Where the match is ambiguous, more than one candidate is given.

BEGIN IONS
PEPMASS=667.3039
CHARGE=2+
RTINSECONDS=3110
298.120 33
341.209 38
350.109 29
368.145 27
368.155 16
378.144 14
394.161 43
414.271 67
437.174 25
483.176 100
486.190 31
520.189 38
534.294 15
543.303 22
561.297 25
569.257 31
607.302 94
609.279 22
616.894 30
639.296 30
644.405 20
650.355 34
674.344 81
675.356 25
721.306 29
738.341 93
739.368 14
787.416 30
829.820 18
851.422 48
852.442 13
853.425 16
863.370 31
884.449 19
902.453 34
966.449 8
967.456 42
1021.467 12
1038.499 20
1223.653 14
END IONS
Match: (-17.03)-QNAADIMEAM(+15.99)LK
Match confidence: high
Close rivals: none in contention
PTMs: cyclisation to pyroglutamate on the N-terminus and oxidation on M10 | Elemental formula: C55H92N14O20S2 | Monoisotopic mass: 1332.6054 Da | Precursor error: -9.1 ppm | Explained intensity: 37% | Bonds covered: 4 of 11 | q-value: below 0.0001 | Observed mass: 1332.593 Da
Annotation:
- 607.302: y5
- 738.341: y6
- 851.422: y7
- 966.449: y8
- 368.155: b4
- 483.176: b5
- 543.303: y5-CH4SO
- 674.344: y6-CH4SO
- 902.453: y8-CH4SO

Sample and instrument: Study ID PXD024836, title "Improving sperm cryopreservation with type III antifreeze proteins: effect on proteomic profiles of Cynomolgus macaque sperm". Digested with trypsin. Recorded on timsTOF Pro.